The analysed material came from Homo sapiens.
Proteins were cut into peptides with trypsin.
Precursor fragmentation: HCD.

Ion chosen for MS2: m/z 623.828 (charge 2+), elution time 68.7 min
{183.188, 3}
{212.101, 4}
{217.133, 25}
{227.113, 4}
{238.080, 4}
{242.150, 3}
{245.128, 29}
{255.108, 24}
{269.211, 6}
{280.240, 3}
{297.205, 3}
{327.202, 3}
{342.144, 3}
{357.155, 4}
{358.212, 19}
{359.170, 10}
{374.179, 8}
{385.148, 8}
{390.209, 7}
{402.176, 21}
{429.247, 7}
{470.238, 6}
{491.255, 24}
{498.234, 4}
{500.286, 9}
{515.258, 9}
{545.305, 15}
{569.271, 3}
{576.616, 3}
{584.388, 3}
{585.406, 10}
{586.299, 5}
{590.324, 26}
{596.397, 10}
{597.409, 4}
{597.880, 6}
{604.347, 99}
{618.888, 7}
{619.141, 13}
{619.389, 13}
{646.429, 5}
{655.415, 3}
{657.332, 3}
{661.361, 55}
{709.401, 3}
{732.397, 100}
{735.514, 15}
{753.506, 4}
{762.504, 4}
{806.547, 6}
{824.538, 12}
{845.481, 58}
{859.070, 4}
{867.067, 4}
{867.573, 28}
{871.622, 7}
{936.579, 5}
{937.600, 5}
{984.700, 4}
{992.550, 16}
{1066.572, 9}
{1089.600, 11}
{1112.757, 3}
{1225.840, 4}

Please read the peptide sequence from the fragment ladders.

The neutral mass of the precursor (m/z 623.828, 2+) is 1245.641 Da.

From the C-terminus, the y series, with water plus one proton (19.018) as its origin:
y 390.209: +371.191 = residues left unassigned
y 491.255: +101.046 = T
y 590.324: +99.069 = V
y 661.361: +71.037 = A
y 732.397: +71.036 = A
y 845.481: +113.084 = L/I
y 992.550: +147.069 = F
y 1089.600: +97.050 = P
Going from the last y ion to the whole peptide (MH+): 157.05 = N with the terminal +43.01

Stepping through the b ions from the N-terminus, beginning from a proton (1.007):
b 255.108: +254.101 = residues left unassigned
b 402.176: +147.068 = F
b 515.258: +113.082 = L/I
b 586.299: +71.041 = A
b 657.332: +71.033 = A

That gives [Carbamyl]-NPFLAAVT[371.191 Da]; these steps do not settle the rest. Each L may be isoleucine.

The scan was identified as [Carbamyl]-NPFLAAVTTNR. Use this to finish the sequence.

TNR weighs 371.192, for the gap of 371.191.
Peptide mass: 1245.647 Da (calculated).

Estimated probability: 0.99
Annotated peaks:
* 217.133 = PF-CO internal
* 227.113 = a2
* 238.080 = b2-NH3
* 242.150 = AAV internal
* 245.128 = PF internal
* 255.108 = b2
* 358.212 = PFL internal
* 374.179 = a3
* 385.148 = b3-NH3
* 390.209 = y3
* 402.176 = b3
* 429.247 = PFLA internal
* 491.255 = y4
* 498.234 = b4-NH3
* 500.286 = PFLAA internal
* 515.258 = b4
* 545.305 = y10^2
* 569.271 = b5-NH3
* 586.299 = b5
* 590.324 = y5
* 657.332 = b6
* 661.361 = y6
* 732.397 = y7
* 845.481 = y8
* 992.550 = y9
* 1089.600 = y10